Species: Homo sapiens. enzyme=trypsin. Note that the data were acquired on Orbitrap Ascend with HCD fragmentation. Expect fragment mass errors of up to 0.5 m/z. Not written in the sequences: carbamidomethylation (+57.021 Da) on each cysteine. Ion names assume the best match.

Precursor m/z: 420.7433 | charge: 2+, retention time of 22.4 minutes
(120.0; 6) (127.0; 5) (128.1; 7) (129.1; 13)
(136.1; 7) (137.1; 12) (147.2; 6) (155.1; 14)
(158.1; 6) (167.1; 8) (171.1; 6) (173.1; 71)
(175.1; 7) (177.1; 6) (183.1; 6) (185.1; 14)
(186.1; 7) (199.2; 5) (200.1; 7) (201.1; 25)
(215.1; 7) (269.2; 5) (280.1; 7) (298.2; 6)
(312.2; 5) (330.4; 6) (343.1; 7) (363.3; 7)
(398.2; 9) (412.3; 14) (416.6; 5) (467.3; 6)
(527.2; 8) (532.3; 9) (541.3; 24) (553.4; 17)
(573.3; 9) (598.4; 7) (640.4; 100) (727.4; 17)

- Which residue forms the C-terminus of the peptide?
  It is arginine (R).

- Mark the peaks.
  640.4 y5
173.1 a2
201.1 b2
541.3 y4
412.3 y3
185.1 y1
167.1 y1-H2O
280.1 y2-H2O
298.2 y2
183.1 b2-H2O

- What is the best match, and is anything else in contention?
  TVVENIR(+10) [99%]

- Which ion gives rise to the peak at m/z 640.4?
  m/z 640.4 is due to y5, that is, the last 5 residues (VENIR), charge 1+.